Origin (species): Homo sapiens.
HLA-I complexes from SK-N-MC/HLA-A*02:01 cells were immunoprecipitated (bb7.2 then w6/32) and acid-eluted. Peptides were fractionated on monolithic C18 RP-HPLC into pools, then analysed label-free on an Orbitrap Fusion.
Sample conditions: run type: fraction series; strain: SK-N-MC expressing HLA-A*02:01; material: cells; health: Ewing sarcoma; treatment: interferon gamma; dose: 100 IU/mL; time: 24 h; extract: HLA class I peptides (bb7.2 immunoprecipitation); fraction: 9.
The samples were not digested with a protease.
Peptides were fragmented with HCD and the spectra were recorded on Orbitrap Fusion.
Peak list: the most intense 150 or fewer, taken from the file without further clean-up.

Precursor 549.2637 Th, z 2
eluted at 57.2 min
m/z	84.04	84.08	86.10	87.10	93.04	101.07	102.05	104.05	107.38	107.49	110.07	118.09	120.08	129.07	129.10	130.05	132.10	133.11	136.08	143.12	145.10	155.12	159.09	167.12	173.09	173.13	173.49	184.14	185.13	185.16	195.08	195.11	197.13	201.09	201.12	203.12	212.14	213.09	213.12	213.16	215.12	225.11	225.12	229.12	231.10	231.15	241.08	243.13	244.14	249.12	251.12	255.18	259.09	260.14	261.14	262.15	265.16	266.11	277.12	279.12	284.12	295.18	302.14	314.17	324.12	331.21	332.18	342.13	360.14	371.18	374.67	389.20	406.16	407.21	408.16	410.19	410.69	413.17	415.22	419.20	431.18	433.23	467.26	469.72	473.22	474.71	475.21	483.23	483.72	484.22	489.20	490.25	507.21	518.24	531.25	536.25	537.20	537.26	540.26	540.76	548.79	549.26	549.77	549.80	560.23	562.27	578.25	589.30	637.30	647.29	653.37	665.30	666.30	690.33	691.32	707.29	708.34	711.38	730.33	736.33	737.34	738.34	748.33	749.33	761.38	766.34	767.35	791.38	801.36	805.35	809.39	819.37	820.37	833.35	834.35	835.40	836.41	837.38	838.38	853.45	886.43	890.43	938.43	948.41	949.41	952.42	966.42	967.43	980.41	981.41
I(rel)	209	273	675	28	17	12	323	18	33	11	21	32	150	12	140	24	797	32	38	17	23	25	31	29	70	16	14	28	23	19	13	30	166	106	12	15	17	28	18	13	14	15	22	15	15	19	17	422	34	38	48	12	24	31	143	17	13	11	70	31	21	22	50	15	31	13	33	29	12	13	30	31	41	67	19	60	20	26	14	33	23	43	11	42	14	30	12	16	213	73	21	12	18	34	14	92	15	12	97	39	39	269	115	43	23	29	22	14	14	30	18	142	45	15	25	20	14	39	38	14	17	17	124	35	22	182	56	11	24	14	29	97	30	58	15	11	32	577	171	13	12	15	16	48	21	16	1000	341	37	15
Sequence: KMFEETAEL [0.99]
Modifications: none
Formula: C48H76N10O17S
Theoretical neutral mass: 1096.5111 Da
Share of listed intensity explained: 82%
Bond coverage: 7 of 8
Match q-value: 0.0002
Protein match: Centrosomal protein of 44 kDa (CEP44, Q9C0F1)
Residues: 374-382
Taxon: Homo sapiens
Precursor neutral mass: 1096.513 Da
Fragment matches:
y_1 132.10
y_2 261.14
y_3 332.18
y_4 433.23
y_5 562.27
y_6 691.32
b_2 260.14
b_3 407.21
b_4 536.25
b_5 665.30
b_6 766.34
b_7 837.38
b_7++ 419.20
b_8 966.42
b_8++ 483.72
y_2-H2O 243.13
y_3-H2O 314.17
y_4-H2O 415.22
b_3-H2O 389.20
b_4-H2O 518.24
b_5-H2O 647.29
b_6-H2O 748.33
b_6-H2O++ 374.67
b_7-H2O 819.37
b_7-H2O++ 410.19
b_8-H2O 948.41
b_8-H2O++ 474.71
a_5 637.30
a_7 809.39
a_8 938.43
p-H2O++ 540.26
p++ 549.26
int TA-CO 145.10
int TA 173.09
int AE 201.09
int ET-H2O 213.09
int ET 231.10
int EE-H2O 241.08
int FE-CO 249.12
int MF-CO 251.12
int EE 259.09
int FE 277.12
int MF 279.12
int ETA-H2O 284.12
int ETA 302.14
int EET-H2O 342.13
int EET 360.14
int FEE 406.16
int MFE 408.16
int EETA 431.18
int FEET 507.21
int MFEE 537.20
imm(E-H2O) 84.04
imm(K-NH3) 84.08
imm(L/I) 86.10
imm(E) 102.05
imm(M) 104.05
imm(F) 120.08
imm(L/I) iso1 87.10
y_1 iso1 133.11
y_2-H2O iso1 244.14
y_2 iso1 262.15
b_7-H2O++ iso1 410.69
b_8-H2O++ iso1 475.21
b_8++ iso1 484.22
b_4 iso1 537.26
p-H2O++ iso1 540.76
p++ iso1 549.77
b_5 iso1 666.30
b_6-H2O iso1 749.33
b_6 iso1 767.35
b_7-H2O iso1 820.37
b_7 iso1 838.38
b_8-H2O iso1 949.41
b_8 iso1 967.43